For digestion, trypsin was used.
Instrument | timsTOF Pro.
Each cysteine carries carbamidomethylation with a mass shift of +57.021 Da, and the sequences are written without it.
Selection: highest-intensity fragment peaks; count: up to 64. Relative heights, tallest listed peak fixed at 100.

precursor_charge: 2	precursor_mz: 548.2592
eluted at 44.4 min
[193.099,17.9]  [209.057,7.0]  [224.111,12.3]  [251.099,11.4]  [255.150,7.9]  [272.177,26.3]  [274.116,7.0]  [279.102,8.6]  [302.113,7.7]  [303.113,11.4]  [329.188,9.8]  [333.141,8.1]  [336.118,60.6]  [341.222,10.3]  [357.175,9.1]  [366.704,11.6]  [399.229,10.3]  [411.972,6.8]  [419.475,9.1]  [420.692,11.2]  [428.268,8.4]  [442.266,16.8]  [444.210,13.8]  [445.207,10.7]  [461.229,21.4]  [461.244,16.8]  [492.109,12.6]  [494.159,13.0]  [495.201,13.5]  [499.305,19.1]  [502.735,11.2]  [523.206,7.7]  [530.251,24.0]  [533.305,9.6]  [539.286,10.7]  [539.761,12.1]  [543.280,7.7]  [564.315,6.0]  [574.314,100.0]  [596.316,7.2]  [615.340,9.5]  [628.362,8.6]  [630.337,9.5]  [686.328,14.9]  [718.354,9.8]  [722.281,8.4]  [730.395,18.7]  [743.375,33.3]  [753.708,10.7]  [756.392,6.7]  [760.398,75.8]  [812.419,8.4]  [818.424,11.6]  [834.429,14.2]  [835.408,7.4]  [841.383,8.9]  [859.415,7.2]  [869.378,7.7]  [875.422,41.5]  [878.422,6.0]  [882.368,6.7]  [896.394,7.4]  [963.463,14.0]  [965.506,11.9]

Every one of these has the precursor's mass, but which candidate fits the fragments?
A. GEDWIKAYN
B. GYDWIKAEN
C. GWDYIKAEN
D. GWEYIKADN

(B)
Totals of matched b and y ions: 1 for A, 8 for B, 5 for C and 2 for D.

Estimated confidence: confident, 99%
Ions assigned: 193.099 is a2 | 274.116 is internal-DW-CO | 302.113 is internal-DW | 333.141 is y3 | 336.118 is b3 | 428.268 is internal-WIK | 442.266 is internal-IKAE | 444.210 is y4-NH3 | 461.229 is y4 | 499.305 is internal-WIKA | 574.314 is y5 | 743.375 is y6-NH3 | 760.398 is y6 | 834.429 is b7 | 875.422 is y7 | 963.463 is b8